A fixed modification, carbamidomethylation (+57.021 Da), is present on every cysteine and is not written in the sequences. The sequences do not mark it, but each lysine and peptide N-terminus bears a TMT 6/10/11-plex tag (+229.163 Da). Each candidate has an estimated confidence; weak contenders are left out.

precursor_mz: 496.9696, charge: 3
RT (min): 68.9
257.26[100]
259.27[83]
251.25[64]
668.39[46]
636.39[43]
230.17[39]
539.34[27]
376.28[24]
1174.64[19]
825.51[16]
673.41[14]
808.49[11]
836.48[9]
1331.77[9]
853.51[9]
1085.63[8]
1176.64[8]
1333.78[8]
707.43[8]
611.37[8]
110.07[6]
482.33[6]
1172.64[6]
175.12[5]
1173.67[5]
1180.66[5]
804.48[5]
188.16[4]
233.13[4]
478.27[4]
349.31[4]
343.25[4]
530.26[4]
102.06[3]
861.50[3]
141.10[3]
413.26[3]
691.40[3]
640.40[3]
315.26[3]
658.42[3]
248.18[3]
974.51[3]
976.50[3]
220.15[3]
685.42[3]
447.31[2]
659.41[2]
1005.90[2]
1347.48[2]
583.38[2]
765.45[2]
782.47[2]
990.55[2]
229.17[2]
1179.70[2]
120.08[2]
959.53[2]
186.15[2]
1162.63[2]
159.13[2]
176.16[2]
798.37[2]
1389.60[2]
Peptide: LREGPAPYK [near certain]
Mods: only the fixed ones | Elemental formula: C63[13C]8H115N15[15N]2O17 | Calculated mass: 1487.8866 Da | Mass error: +0.3 ppm | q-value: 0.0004 | From protein: Adenylyl cyclase-associated protein (MGAL_10B040903, A0A8B6D2D4) | Protein positions: 194-202
Assigned peaks: 102.06 = Imm-E; 230.17 = tag ion; 315.26 = a1; 343.25 = b1; 376.28 = y1; 482.33 = b2-NH3; 539.34 = y2; 611.37 = b3-NH3; 636.39 = y3; 668.39 = b4-NH3; 685.42 = b4; 707.43 = y4; 765.45 = b5-NH3; 782.47 = b5; 804.48 = y5; 825.51 = a6; 836.48 = b6-NH3; 853.51 = b6; 861.50 = y6; 990.55 = y7

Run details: The biological source of the sample is Mytilus galloprovincialis. Recorded for this sample: run type: fraction series; material: gills; mixed conditions: control, solvent control (acetone) and TDCPP 10 µg/L at 7 and 28 days; extract: high pH reversed-phase peptide fraction; fraction: fraction 5. The proteins were cleaved with trypsin. Instrument | LTQ Orbitrap Elite.